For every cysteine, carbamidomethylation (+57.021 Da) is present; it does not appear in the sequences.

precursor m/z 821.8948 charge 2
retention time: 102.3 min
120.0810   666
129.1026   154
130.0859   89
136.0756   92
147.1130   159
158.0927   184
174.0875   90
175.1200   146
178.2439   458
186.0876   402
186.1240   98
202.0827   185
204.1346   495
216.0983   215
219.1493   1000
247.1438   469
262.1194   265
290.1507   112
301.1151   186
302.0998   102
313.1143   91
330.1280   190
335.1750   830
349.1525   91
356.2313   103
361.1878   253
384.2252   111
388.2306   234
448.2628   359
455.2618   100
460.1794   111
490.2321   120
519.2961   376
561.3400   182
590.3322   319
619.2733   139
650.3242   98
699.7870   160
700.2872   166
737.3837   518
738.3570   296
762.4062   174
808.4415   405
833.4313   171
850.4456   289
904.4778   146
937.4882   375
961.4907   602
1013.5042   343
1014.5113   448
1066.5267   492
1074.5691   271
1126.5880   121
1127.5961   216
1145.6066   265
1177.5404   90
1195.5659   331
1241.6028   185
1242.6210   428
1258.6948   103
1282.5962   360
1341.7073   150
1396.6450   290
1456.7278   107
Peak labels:
y1 +K: 147.1130
y2 +G: 204.1346
y3 +M: 335.1750
y4 +I: 448.2628
y5 +A: 519.2961
y6 +A: 590.3322
y8 +AF: 808.4415
y9 +E: 937.4882
y10 +E: 1066.5267
y11 +E: 1195.5659
y12 +S: 1282.5962
y13 +N: 1396.6450
b2 +VF: 247.1438
b3 +N: 361.1878
y1-H2O: 129.1026
y1-NH3: 130.0859
y2-H2O: 186.1240
a2: 219.1493
internal NS-CO: 174.0875
internal NS: 202.0827
internal FN: 262.1194
internal AFA: 290.1507
internal EEA: 330.1280
internal FNS: 349.1525
imm(F): 120.0810
Proposed peptide: VFNSEEEAFAAIMGK
P(correct): 99%
Alternative assignments: -
Formula: C73H111N17O24S
Theoretical neutral mass: 1641.7709 Da
Bonds covered: 12 of 14
Precursor neutral mass: 1641.775 Da
Residues whose order the peaks leave open: V1-F2, A8-F9
Probable co-eluting peptide: NADVDLYISFDNVR (2+, m/z 820.90): y1 175.1200, b2 186.0876, b3 301.1151, y3 388.2306, y5 650.3242, y7 850.4456, y8 1013.5042, y9 1126.5880

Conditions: The sample comes from Moorella thermoacetica ATCC 39073. The protease used was trypsin. Setup: Orbitrap Fusion Lumos, HCD.